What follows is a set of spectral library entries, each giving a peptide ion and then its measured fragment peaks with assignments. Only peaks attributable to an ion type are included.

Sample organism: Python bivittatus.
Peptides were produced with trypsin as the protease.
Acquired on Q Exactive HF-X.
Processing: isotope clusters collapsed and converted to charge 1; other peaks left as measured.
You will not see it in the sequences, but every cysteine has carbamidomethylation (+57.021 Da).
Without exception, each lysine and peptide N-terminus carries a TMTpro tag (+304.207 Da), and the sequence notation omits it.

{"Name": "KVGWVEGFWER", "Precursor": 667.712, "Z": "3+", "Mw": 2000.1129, "peakList": [[120.081,392,"F immonium"],[159.092,281,"W immonium"],[175.119,999,"y1+"],[305.214,246,"whole tag"],[473.214,120,"y3-NH3+"],[490.243,109,"y3+"],[694.332,538,"y5+"],[737.516,167,"b1+"],[823.372,237,"y6+"],[893.605,109,"b3+"],[1051.689,126,"a4+"],[1079.684,202,"b4+"],[1178.753,158,"b5+"],[1264.610,405,"y10+"],[1307.793,141,"b6+"],[1364.815,400,"b7+"],[1483.887,149,"a8+"],[1511.886,209,"b8+"]]}
Estimated probability: 0.99

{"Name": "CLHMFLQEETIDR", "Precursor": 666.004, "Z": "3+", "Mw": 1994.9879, "peakList": [[110.072,813,"H immonium"],[112.087,20,"R-NH3 immonium"],[120.081,121,"F immonium"],[158.092,27,"y1-NH3+"],[175.119,331,"y1+"],[251.121,39,"int(MF-CO)"],[273.119,33,"y2-NH3+"],[279.116,32,"int(MF)"],[290.146,28,"y2+"],[305.214,71,"whole tag"],[437.251,20,"a1+"],[465.245,262,"b1+"],[504.278,86,"y4+"],[550.335,89,"a2+"],[578.329,441,"b2+"],[615.311,26,"y5-H2O+"],[633.321,83,"y5+"],[687.393,727,"a3+"],[715.388,999,"b3+"],[744.351,21,"y6-H2O+"],[762.363,137,"y6+"],[818.433,66,"a4+"],[846.428,283,"b4+"],[872.410,60,"y7-H2O+"],[873.396,79,"y7-NH3+"],[890.422,189,"y7+"],[965.501,83,"a5+"],[993.496,178,"b5+"],[1003.506,242,"y8+"],[1106.580,29,"b6+"],[1150.574,291,"y9+"],[1234.638,22,"b7+"],[1281.615,167,"y10+"],[1418.675,40,"y11+"]]}
Estimated probability: 0.99

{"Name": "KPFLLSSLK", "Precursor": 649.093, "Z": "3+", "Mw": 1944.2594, "peakList": [[120.081,440,"F immonium"],[305.214,389,"whole tag"],[369.262,99,"b1++"],[451.320,999,"y1+"],[564.405,209,"y2+"],[604.407,66,"b5++"],[738.466,113,"y4+"],[851.550,57,"y5+"],[1094.725,142,"b4+"],[1208.755,150,"y8+"]]}
Estimated probability: 0.98

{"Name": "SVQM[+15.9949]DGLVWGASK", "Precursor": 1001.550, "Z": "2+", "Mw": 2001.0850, "peakList": [[305.214,213,"whole tag"],[364.252,59,"a1+"],[392.246,402,"b1+"],[451.320,351,"y1+"],[463.320,154,"a2+"],[473.304,58,"b2-H2O+"],[491.315,284,"b2+"],[538.352,452,"y2+"],[591.379,83,"a3+"],[609.389,225,"y3+"],[619.374,350,"b3+"],[666.411,724,"y4+"],[702.410,93,"b4-CH4SO+"],[766.409,72,"b4+"],[817.438,412,"b5-CH4SO+"],[852.490,999,"y5+"],[874.459,144,"b6-CH4SO+"],[881.436,235,"b5+"],[938.457,96,"b6+"],[951.558,356,"y6+"],[987.543,398,"b7-CH4SO+"],[1023.548,107,"a7+"],[1051.541,337,"b7+"],[1064.644,54,"y7+"],[1086.611,494,"b8-CH4SO+"],[1121.665,477,"y8+"],[1150.610,349,"b8+"],[1236.690,121,"y9+"],[1272.692,142,"b9-CH4SO+"],[1319.729,108,"y10-CH4SO+"],[1329.716,101,"b10-CH4SO+"],[1336.690,84,"b9+"],[1393.713,46,"b10+"],[1400.749,89,"b11-CH4SO+"],[1447.788,77,"y11-CH4SO+"],[1464.746,45,"b11+"],[1487.780,43,"b12-CH4SO+"],[1546.855,43,"y12-CH4SO+"],[2002.090,726,"precursor+"]]}
Estimated probability: 0.99